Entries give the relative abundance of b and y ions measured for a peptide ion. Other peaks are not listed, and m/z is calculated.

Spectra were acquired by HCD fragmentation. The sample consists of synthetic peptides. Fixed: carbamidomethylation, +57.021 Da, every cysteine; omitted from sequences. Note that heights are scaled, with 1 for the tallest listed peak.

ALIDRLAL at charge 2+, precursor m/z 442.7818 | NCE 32
132.10=0.060 = y1
185.13=0.170 = b2
203.14=0.020 = y2
472.32=0.120 = y4
569.34=0.140 = b5
587.35=0.440 = y5
682.42=0.060 = b6
700.44=1.000 = y6
753.46=0.060 = b7
813.52=0.060 = y7

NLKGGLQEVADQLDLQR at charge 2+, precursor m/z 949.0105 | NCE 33
175.12=0.244 = y1
228.13=0.256 = b2
303.18=0.105 = y2
356.23=0.186 = b3
413.25=0.151 = b4
416.26=0.558 = y3
470.27=0.116 = b5
531.29=0.163 = y4
583.36=0.151 = b6
644.37=0.105 = y5
711.41=0.093 = b7
772.43=0.535 = y6
835.45=0.918 = y15 2+
840.46=0.081 = b8
887.46=0.233 = y7
891.99=0.105 = y16 2+
939.53=0.070 = b9
958.50=0.500 = y8
1010.56=0.047 = b10
1057.56=0.337 = y9
1125.59=0.093 = b11
1186.61=0.326 = y10
1253.65=0.023 = b12
1314.66=0.337 = y11
1366.73=0.012 = b13
1427.75=0.116 = y12
1481.76=0.058 = b14
1484.77=0.233 = y13
1541.79=1.000 = y14
1669.89=0.105 = y15

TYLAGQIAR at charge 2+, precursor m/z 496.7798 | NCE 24
175.12=0.020 = y1
246.16=0.030 = y2
265.12=0.710 = b2
359.24=0.030 = y3
364.72=0.110 = y7 2+
378.20=0.210 = b3
446.26=0.030 = y8 2+
449.24=0.050 = b4
487.30=0.040 = y4
544.32=0.420 = y5
615.36=0.740 = y6
728.44=1.000 = y7
891.50=0.020 = y8

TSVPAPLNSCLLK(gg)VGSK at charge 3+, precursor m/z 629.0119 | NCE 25
147.11=0.030 = y1
189.09=0.070 = b2
288.16=0.030 = b3
291.17=0.030 = y3
390.23=0.030 = y4
553.30=0.010 = b6
610.33=0.010 = y10 2+
632.37=0.040 = y5
666.87=0.010 = y11 2+
715.40=0.390 = y12 2+
745.46=0.040 = y6
750.91=0.060 = y13 2+
799.44=1.000 = y14 2+
848.97=0.070 = y15 2+
858.54=0.020 = y7
1105.60=0.020 = y9
1219.65=0.010 = y10

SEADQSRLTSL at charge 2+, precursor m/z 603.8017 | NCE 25
132.10=0.179 = y1
217.08=1.000 = b2
219.13=0.692 = y2
288.12=0.282 = b3
320.18=0.128 = y3
403.15=0.128 = b4
444.21=0.077 = b8 2+
494.74=0.179 = b9 2+
495.76=0.154 = y9 2+
538.25=0.205 = b10 2+
589.37=0.128 = y5
676.40=0.359 = y6
774.34=0.128 = b7
804.46=0.308 = y7
887.42=0.308 = b8
919.48=0.436 = y8
988.47=0.667 = b9
990.52=0.897 = y9
1075.50=0.154 = b10

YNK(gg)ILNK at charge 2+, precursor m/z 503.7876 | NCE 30
147.11=0.700 = y1
244.17=0.100 = y4 2+
261.16=1.000 = y2
278.11=0.230 = b2
373.71=0.180 = b5 2+
374.24=0.360 = y3
422.26=0.170 = y6 2+
487.32=0.530 = y4
520.25=0.370 = b3
633.34=0.390 = b4
729.46=0.620 = y5
746.42=0.480 = b5
843.50=0.510 = y6

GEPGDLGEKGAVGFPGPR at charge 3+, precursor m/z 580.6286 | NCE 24
187.07=0.191 = b2
213.63=0.048 = y4 2+
426.25=0.143 = y4
569.26=0.048 = b6
586.31=0.071 = y12 2+
630.34=0.095 = y6
642.86=0.048 = y13 2+
700.37=0.048 = y14 2+
728.88=0.095 = y15 2+
777.41=1.000 = y16 2+
857.46=0.024 = y9

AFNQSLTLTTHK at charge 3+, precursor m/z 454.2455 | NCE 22
147.11=0.010 = y1
219.11=0.160 = b2
300.18=0.020 = y5 2+
333.16=0.010 = b3
350.70=0.040 = y6 2+
385.22=0.020 = y3
450.76=0.040 = y8 2+
486.27=0.080 = y4
514.79=0.060 = y9 2+
548.25=0.030 = b5
571.81=1.000 = y10 2+
599.35=0.070 = y5
645.35=0.190 = y11 2+
661.33=0.010 = b6
700.40=0.110 = y6
813.48=0.030 = y7
900.51=0.100 = y8

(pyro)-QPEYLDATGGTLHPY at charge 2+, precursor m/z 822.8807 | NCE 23
209.09=0.040 = b2
279.13=0.200 = y2
338.13=0.390 = b3
416.19=0.160 = y3
501.20=0.860 = b4
529.28=0.050 = y4
572.79=0.010 = y11 2+
614.28=0.490 = b5
630.32=0.090 = y5
654.32=0.060 = y12 2+
687.35=0.130 = y6
718.84=0.020 = y13 2+
729.31=0.320 = b6
744.37=0.540 = y7
800.35=0.160 = b7
845.42=0.490 = y8
901.39=0.140 = b8
916.45=0.380 = y9
1031.48=1.000 = y10
1144.56=0.300 = y11
1307.63=0.030 = y12
1366.63=0.090 = b13